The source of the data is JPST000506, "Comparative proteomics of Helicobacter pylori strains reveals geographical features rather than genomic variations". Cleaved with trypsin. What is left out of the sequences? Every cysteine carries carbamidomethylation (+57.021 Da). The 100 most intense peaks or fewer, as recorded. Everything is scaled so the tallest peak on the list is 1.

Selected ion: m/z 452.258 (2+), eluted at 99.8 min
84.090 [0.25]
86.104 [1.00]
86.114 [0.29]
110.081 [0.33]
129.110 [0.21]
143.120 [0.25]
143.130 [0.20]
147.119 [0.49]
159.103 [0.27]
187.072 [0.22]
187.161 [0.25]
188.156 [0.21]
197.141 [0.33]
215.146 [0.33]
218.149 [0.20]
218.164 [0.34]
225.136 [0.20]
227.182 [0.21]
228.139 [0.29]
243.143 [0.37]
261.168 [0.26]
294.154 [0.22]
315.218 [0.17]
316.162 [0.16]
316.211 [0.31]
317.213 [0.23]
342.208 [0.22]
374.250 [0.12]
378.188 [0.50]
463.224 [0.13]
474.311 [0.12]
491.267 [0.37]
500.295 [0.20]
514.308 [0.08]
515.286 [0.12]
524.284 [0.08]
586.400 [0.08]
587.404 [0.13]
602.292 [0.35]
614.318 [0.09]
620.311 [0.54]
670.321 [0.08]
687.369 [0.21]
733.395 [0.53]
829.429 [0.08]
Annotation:
- a2, 143.120
- y2, 218.149
- y4, 491.267
- y5, 620.311
- y6, 733.395
Candidate: GIIELCAK
Confidence in the match: 99%
Chemical formula: C39H70N10O12S
Calculated monoisotopic mass: 902.4895 Da
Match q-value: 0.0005
Precursor neutral mass: 902.501 Da
Order taken from the database: G1-I2, L5-C6, A7-K8